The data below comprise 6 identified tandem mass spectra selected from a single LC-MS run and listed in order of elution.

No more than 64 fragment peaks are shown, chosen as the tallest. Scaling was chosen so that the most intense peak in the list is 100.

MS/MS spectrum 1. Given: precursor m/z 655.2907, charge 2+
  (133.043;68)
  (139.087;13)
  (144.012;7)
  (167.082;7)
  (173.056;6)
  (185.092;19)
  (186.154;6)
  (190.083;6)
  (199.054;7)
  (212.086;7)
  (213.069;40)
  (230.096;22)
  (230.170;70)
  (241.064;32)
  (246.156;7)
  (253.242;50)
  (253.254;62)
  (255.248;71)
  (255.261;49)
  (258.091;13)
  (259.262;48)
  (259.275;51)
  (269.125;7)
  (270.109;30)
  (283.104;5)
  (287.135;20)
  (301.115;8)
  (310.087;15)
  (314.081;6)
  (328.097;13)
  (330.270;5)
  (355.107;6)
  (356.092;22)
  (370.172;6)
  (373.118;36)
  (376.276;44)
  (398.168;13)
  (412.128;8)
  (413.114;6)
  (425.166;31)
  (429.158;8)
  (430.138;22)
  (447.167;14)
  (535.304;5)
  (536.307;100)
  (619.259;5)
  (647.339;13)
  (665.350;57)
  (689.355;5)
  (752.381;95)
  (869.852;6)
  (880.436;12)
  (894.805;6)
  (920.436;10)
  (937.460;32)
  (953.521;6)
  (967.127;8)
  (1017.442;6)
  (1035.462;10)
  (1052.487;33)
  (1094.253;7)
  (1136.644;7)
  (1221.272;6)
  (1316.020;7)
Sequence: C[+57.0215]PDGQSEC[+57.0215]K[+229.1629] [near certain, 99%]
Cleavages seen: 7 of 8
Stretches of unproven order: C1-P2
Explained peaks:
  (133.043;68) "a1"
  (139.087;13) "n/a"
  (144.012;7) "n/a"
  (167.082;7) "n/a"
  (173.056;6) "internal DG"
  (185.092;19) "n/a"
  (186.154;6) "n/a"
  (190.083;6) "n/a"
  (199.054;7) "n/a"
  (212.086;7) "n/a"
  (213.069;40) "n/a"
  (230.096;22) "a2"
  (230.170;70) "whole tag"
  (241.064;32) "n/a"
  (246.156;7) "n/a"
  (253.242;50) "n/a"
  (253.254;62) "n/a"
  (255.248;71) "n/a"
  (255.261;49) "n/a"
  (258.091;13) "b2"
  (259.262;48) "n/a"
  (259.275;51) "n/a"
  (269.125;7) "n/a"
  (270.109;30) "internal PDG"
  (283.104;5) "n/a"
  (287.135;20) "n/a"
  (301.115;8) "internal DGQ"
  (310.087;15) "n/a"
  (314.081;6) "n/a"
  (328.097;13) "n/a"
  (330.270;5) "n/a"
  (355.107;6) "b3-H2O"
  (356.092;22) "n/a"
  (370.172;6) "n/a"
  (373.118;36) "b3"
  (376.276;44) "y1"
  (398.168;13) "internal PDGQ"
  (412.128;8) "b4-H2O"
  (413.114;6) "n/a"
  (425.166;31) "n/a"
  (429.158;8) "n/a"
  (430.138;22) "b4"
  (447.167;14) "n/a"
  (535.304;5) "n/a"
  (536.307;100) "y2"
  (619.259;5) "n/a"
  (647.339;13) "y3-H2O"
  (665.350;57) "y3"
  (689.355;5) "n/a"
  (752.381;95) "y4"
  (869.852;6) "n/a"
  (880.436;12) "y5"
  (894.805;6) "n/a"
  (920.436;10) "y6-NH3"
  (937.460;32) "y6"
  (953.521;6) "n/a"
  (967.127;8) "n/a"
  (1017.442;6) "n/a"
  (1035.462;10) "y7-NH3"
  (1052.487;33) "y7"
  (1094.253;7) "n/a"
  (1136.644;7) "n/a"
  (1221.272;6) "n/a"
  (1316.020;7) "n/a"

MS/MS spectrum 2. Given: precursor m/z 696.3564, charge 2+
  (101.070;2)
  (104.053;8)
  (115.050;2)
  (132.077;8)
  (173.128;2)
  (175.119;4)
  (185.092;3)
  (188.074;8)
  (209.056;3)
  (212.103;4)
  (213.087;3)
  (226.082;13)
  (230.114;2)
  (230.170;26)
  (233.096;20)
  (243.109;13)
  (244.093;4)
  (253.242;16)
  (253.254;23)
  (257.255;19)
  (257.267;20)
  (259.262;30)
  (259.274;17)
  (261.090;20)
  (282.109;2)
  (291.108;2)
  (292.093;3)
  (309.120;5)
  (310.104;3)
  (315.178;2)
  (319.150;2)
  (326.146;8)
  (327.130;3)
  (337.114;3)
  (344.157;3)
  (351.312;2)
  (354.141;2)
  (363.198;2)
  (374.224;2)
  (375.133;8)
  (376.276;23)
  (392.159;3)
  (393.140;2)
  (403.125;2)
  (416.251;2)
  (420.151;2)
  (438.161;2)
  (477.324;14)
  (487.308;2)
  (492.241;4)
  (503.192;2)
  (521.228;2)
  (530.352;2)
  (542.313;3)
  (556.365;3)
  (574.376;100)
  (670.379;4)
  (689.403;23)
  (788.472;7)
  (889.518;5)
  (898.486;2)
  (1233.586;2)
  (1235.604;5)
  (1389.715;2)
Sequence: MENQTVDPTK[+229.1629] [near certain, 99%]
Cleavages seen: 8 of 9
Stretches of unproven order: M1-E2
Explained peaks:
  (101.070;2) "imm. Q"
  (104.053;8) "imm. M"
  (115.050;2) "n/a"
  (132.077;8) "n/a"
  (173.128;2) "n/a"
  (175.119;4) "n/a"
  (185.092;3) "internal DP-CO"
  (188.074;8) "n/a"
  (209.056;3) "n/a"
  (212.103;4) "internal QT-H2O"
  (213.087;3) "internal DP"
  (226.082;13) "internal EN-H2O"
  (230.114;2) "internal QT"
  (230.170;26) "whole tag"
  (233.096;20) "a2"
  (243.109;13) "internal NQ"
  (244.093;4) "internal EN"
  (253.242;16) "n/a"
  (253.254;23) "n/a"
  (257.255;19) "n/a"
  (257.267;20) "n/a"
  (259.262;30) "n/a"
  (259.274;17) "n/a"
  (261.090;20) "b2"
  (282.109;2) "n/a"
  (291.108;2) "n/a"
  (292.093;3) "n/a"
  (309.120;5) "n/a"
  (310.104;3) "n/a"
  (315.178;2) "n/a"
  (319.150;2) "n/a"
  (326.146;8) "internal NQT-H2O"
  (327.130;3) "n/a"
  (337.114;3) "n/a"
  (344.157;3) "internal NQT"
  (351.312;2) "n/a"
  (354.141;2) "n/a"
  (363.198;2) "n/a"
  (374.224;2) "n/a"
  (375.133;8) "b3"
  (376.276;23) "y1"
  (392.159;3) "n/a"
  (393.140;2) "n/a"
  (403.125;2) "n/a"
  (416.251;2) "n/a"
  (420.151;2) "n/a"
  (438.161;2) "n/a"
  (477.324;14) "y2"
  (487.308;2) "n/a"
  (492.241;4) "n/a"
  (503.192;2) "b4"
  (521.228;2) "n/a"
  (530.352;2) "n/a"
  (542.313;3) "n/a"
  (556.365;3) "y3-H2O"
  (574.376;100) "y3"
  (670.379;4) "n/a"
  (689.403;23) "y4"
  (788.472;7) "y5"
  (889.518;5) "y6"
  (898.486;2) "n/a"
  (1233.586;2) "n/a"
  (1235.604;5) "n/a"
  (1389.715;2) "n/a"

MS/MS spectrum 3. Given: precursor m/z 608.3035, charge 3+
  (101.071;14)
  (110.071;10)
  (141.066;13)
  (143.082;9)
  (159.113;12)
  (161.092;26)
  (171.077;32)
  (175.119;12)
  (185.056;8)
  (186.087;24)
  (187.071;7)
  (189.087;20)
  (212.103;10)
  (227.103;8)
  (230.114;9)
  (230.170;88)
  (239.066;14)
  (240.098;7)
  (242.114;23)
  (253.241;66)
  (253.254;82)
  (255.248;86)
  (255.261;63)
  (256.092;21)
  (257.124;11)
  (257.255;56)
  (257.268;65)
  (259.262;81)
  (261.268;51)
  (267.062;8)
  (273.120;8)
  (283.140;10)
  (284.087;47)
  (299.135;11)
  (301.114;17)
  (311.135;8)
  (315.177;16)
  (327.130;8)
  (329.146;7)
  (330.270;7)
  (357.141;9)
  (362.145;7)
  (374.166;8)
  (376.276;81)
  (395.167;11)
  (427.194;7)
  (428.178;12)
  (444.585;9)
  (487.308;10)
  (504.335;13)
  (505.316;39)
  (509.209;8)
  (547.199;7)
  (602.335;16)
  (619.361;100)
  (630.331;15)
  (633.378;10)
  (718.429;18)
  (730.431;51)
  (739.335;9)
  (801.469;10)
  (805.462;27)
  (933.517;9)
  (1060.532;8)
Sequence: TSANAADSATQSVNEK[+229.1629] [near certain, 99%]
Cleavages seen: 8 of 15
Stretches of unproven order: T1-S2, A3-N4, A5-T10
Explained peaks:
  (101.071;14) "imm. Q"
  (110.071;10) "n/a"
  (141.066;13) "n/a"
  (143.082;9) "n/a"
  (159.113;12) "n/a"
  (161.092;26) "a2"
  (171.077;32) "b2-H2O"
  (175.119;12) "n/a"
  (185.056;8) "n/a"
  (186.087;24) "n/a"
  (187.071;7) "n/a"
  (189.087;20) "b2"
  (212.103;10) "n/a"
  (227.103;8) "n/a"
  (230.114;9) "n/a"
  (230.170;88) "whole tag"
  (239.066;14) "n/a"
  (240.098;7) "n/a"
  (242.114;23) "b3-H2O"
  (253.241;66) "n/a"
  (253.254;82) "n/a"
  (255.248;86) "n/a"
  (255.261;63) "n/a"
  (256.092;21) "n/a"
  (257.124;11) "internal ANA"
  (257.255;56) "n/a"
  (257.268;65) "n/a"
  (259.262;81) "n/a"
  (261.268;51) "n/a"
  (267.062;8) "n/a"
  (273.120;8) "internal SAN"
  (283.140;10) "n/a"
  (284.087;47) "n/a"
  (299.135;11) "n/a"
  (301.114;17) "n/a"
  (311.135;8) "n/a"
  (315.177;16) "n/a"
  (327.130;8) "n/a"
  (329.146;7) "n/a"
  (330.270;7) "n/a"
  (357.141;9) "b4-NH3"
  (362.145;7) "n/a"
  (374.166;8) "b4"
  (376.276;81) "y1"
  (395.167;11) "n/a"
  (427.194;7) "b5-H2O"
  (428.178;12) "b5-NH3"
  (444.585;9) "n/a"
  (487.308;10) "y2-H2O"
  (504.335;13) "n/a"
  (505.316;39) "y2"
  (509.209;8) "n/a"
  (547.199;7) "n/a"
  (602.335;16) "y3-NH3"
  (619.361;100) "y3"
  (630.331;15) "n/a"
  (633.378;10) "n/a"
  (718.429;18) "y4"
  (730.431;51) "n/a"
  (739.335;9) "n/a"
  (801.469;10) "n/a"
  (805.462;27) "y5"
  (933.517;9) "y6"
  (1060.532;8) "n/a"

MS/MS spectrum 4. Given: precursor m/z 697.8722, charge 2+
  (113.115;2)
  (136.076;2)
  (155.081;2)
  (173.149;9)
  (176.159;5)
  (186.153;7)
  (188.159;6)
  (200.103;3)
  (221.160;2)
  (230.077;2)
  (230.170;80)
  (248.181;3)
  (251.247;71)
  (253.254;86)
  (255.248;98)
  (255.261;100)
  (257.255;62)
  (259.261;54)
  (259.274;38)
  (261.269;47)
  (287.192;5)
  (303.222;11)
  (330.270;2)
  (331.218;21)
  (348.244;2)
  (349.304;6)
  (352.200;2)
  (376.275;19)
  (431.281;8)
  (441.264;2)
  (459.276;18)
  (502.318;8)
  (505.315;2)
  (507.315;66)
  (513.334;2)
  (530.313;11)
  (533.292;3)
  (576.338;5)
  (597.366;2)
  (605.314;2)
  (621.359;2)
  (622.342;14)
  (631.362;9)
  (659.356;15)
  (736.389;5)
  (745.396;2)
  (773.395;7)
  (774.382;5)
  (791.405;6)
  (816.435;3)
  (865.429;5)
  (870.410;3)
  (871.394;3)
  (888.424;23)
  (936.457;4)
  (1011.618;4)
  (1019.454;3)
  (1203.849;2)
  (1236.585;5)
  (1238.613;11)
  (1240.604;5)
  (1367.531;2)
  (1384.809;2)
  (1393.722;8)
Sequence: [+229.1629]-TQAENN[+0.9840]MK[+229.1629] [near certain, 99%]
Cleavages seen: 7 of 7
Stretches of unproven order: none
Explained peaks:
  (113.115;2) "n/a"
  (136.076;2) "n/a"
  (155.081;2) "n/a"
  (173.149;9) "n/a"
  (176.159;5) "n/a"
  (186.153;7) "n/a"
  (188.159;6) "n/a"
  (200.103;3) "n/a"
  (221.160;2) "n/a"
  (230.077;2) "n/a"
  (230.170;80) "whole tag"
  (248.181;3) "n/a"
  (251.247;71) "n/a"
  (253.254;86) "n/a"
  (255.248;98) "n/a"
  (255.261;100) "n/a"
  (257.255;62) "n/a"
  (259.261;54) "n/a"
  (259.274;38) "n/a"
  (261.269;47) "n/a"
  (287.192;5) "n/a"
  (303.222;11) "a1"
  (330.270;2) "n/a"
  (331.218;21) "b1"
  (348.244;2) "n/a"
  (349.304;6) "n/a"
  (352.200;2) "n/a"
  (376.275;19) "y1"
  (431.281;8) "a2"
  (441.264;2) "b2-H2O"
  (459.276;18) "b2"
  (502.318;8) "a3"
  (505.315;2) "n/a"
  (507.315;66) "y2"
  (513.334;2) "n/a"
  (530.313;11) "b3"
  (533.292;3) "n/a"
  (576.338;5) "n/a"
  (597.366;2) "n/a"
  (605.314;2) "y3-NH3"
  (621.359;2) "n/a"
  (622.342;14) "y3"
  (631.362;9) "a4"
  (659.356;15) "b4"
  (736.389;5) "y4"
  (745.396;2) "n/a"
  (773.395;7) "b5"
  (774.382;5) "n/a"
  (791.405;6) "n/a"
  (816.435;3) "n/a"
  (865.429;5) "y5"
  (870.410;3) "b6-H2O"
  (871.394;3) "b6-NH3"
  (888.424;23) "b6"
  (936.457;4) "y6"
  (1011.618;4) "n/a"
  (1019.454;3) "n/a"
  (1203.849;2) "n/a"
  (1236.585;5) "n/a"
  (1238.613;11) "n/a"
  (1240.604;5) "n/a"
  (1367.531;2) "n/a"
  (1384.809;2) "n/a"
  (1393.722;8) "n/a"

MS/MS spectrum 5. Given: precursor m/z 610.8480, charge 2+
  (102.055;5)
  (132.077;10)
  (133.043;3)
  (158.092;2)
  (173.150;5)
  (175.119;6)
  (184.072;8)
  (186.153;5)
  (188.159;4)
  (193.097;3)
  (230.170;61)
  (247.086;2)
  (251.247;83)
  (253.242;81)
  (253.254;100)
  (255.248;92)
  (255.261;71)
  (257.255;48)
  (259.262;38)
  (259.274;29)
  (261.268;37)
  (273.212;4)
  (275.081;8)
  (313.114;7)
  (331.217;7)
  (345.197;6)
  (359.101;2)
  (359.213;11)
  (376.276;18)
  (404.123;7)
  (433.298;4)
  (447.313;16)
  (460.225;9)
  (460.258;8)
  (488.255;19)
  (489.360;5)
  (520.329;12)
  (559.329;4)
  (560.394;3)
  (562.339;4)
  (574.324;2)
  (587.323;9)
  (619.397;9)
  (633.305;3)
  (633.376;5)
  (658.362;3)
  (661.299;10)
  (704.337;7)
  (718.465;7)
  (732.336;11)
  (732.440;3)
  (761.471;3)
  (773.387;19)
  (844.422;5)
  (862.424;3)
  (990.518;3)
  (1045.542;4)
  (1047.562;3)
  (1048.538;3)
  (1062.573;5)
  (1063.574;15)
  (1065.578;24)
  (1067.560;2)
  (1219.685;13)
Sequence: [+229.1629]-EEVADAK[+229.1629] picked at isotope +1 [very likely, 85%]; alternatively anything else [long shot, 15%]
Cleavages seen: 6 of 6
Stretches of unproven order: none
Explained peaks:
  (102.055;5) "imm. E"
  (132.077;10) "n/a"
  (133.043;3) "n/a"
  (158.092;2) "n/a"
  (173.150;5) "n/a"
  (175.119;6) "n/a"
  (184.072;8) "n/a"
  (186.153;5) "n/a"
  (188.159;4) "n/a"
  (193.097;3) "n/a"
  (230.170;61) "whole tag"
  (247.086;2) "n/a"
  (251.247;83) "n/a"
  (253.242;81) "n/a"
  (253.254;100) "n/a"
  (255.248;92) "n/a"
  (255.261;71) "n/a"
  (257.255;48) "n/a"
  (259.262;38) "n/a"
  (259.274;29) "n/a"
  (261.268;37) "n/a"
  (273.212;4) "n/a"
  (275.081;8) "n/a"
  (313.114;7) "n/a"
  (331.217;7) "a1"
  (345.197;6) "n/a"
  (359.101;2) "n/a"
  (359.213;11) "b1"
  (376.276;18) "y1"
  (404.123;7) "n/a"
  (433.298;4) "n/a"
  (447.313;16) "y2"
  (460.225;9) "n/a"
  (460.258;8) "a2"
  (488.255;19) "b2"
  (489.360;5) "n/a"
  (520.329;12) "n/a"
  (559.329;4) "a3"
  (560.394;3) "n/a"
  (562.339;4) "y3"
  (574.324;2) "n/a"
  (587.323;9) "b3"
  (619.397;9) "n/a"
  (633.305;3) "n/a"
  (633.376;5) "y4"
  (658.362;3) "b4"
  (661.299;10) "n/a"
  (704.337;7) "n/a"
  (718.465;7) "n/a"
  (732.336;11) "n/a"
  (732.440;3) "y5"
  (761.471;3) "n/a"
  (773.387;19) "b5"
  (844.422;5) "b6"
  (862.424;3) "n/a"
  (990.518;3) "n/a"
  (1045.542;4) "n/a"
  (1047.562;3) "n/a"
  (1048.538;3) "n/a"
  (1062.573;5) "n/a"
  (1063.574;15) "n/a"
  (1065.578;24) "n/a"
  (1067.560;2) "n/a"
  (1219.685;13) "parent"

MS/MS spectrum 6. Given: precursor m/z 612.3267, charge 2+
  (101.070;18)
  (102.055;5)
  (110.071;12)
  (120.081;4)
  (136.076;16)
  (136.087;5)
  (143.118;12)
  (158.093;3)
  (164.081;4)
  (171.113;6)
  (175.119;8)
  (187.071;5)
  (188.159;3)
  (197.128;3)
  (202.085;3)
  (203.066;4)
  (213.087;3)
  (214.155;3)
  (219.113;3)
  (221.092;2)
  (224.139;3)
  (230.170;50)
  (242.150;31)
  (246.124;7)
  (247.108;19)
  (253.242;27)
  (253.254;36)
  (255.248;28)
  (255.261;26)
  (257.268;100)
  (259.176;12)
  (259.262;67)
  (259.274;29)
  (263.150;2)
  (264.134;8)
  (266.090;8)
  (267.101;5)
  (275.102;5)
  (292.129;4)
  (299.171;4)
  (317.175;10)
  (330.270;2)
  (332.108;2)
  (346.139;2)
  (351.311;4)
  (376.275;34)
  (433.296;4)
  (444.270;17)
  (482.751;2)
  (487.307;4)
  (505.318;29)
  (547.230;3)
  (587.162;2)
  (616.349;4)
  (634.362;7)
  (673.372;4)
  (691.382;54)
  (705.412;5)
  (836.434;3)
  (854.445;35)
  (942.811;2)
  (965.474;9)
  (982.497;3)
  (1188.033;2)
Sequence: AGLQYGEEK[+229.1629] [near certain, 99%]
Cleavages seen: 6 of 8
Stretches of unproven order: A1-L3
Explained peaks:
  (101.070;18) "a2"
  (102.055;5) "imm. E"
  (110.071;12) "n/a"
  (120.081;4) "n/a"
  (136.076;16) "imm. Y"
  (136.087;5) "n/a"
  (143.118;12) "n/a"
  (158.093;3) "n/a"
  (164.081;4) "n/a"
  (171.113;6) "n/a"
  (175.119;8) "n/a"
  (187.071;5) "n/a"
  (188.159;3) "n/a"
  (197.128;3) "n/a"
  (202.085;3) "n/a"
  (203.066;4) "n/a"
  (213.087;3) "n/a"
  (214.155;3) "a3"
  (219.113;3) "n/a"
  (221.092;2) "n/a"
  (224.139;3) "b3-H2O"
  (230.170;50) "whole tag"
  (242.150;31) "b3"
  (246.124;7) "n/a"
  (247.108;19) "n/a"
  (253.242;27) "n/a"
  (253.254;36) "n/a"
  (255.248;28) "n/a"
  (255.261;26) "n/a"
  (257.268;100) "n/a"
  (259.176;12) "n/a"
  (259.262;67) "n/a"
  (259.274;29) "n/a"
  (263.150;2) "n/a"
  (264.134;8) "n/a"
  (266.090;8) "n/a"
  (267.101;5) "n/a"
  (275.102;5) "n/a"
  (292.129;4) "n/a"
  (299.171;4) "internal GLQ"
  (317.175;10) "n/a"
  (330.270;2) "n/a"
  (332.108;2) "n/a"
  (346.139;2) "n/a"
  (351.311;4) "n/a"
  (376.275;34) "y1"
  (433.296;4) "n/a"
  (444.270;17) "n/a"
  (482.751;2) "y6-H2O^2"
  (487.307;4) "y2-H2O"
  (505.318;29) "y2"
  (547.230;3) "n/a"
  (587.162;2) "n/a"
  (616.349;4) "y3-H2O"
  (634.362;7) "y3"
  (673.372;4) "y4-H2O"
  (691.382;54) "y4"
  (705.412;5) "n/a"
  (836.434;3) "y5-H2O"
  (854.445;35) "y5"
  (942.811;2) "n/a"
  (965.474;9) "y6-NH3"
  (982.497;3) "y6"
  (1188.033;2) "n/a"

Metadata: The biological material was derived from Mytilus galloprovincialis. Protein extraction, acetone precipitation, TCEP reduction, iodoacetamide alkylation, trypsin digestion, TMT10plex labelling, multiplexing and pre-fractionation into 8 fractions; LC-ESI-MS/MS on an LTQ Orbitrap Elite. Experimental condition: material: oocytes; multiplexed conditions: seawater control, DMSO 1.5 M, ethylene glycol 1.5 M, each cryoprotectant with flash freezing or monitored slow freezing; fraction: 1. Protease used: trypsin. These spectra were measured on LTQ Orbitrap Elite.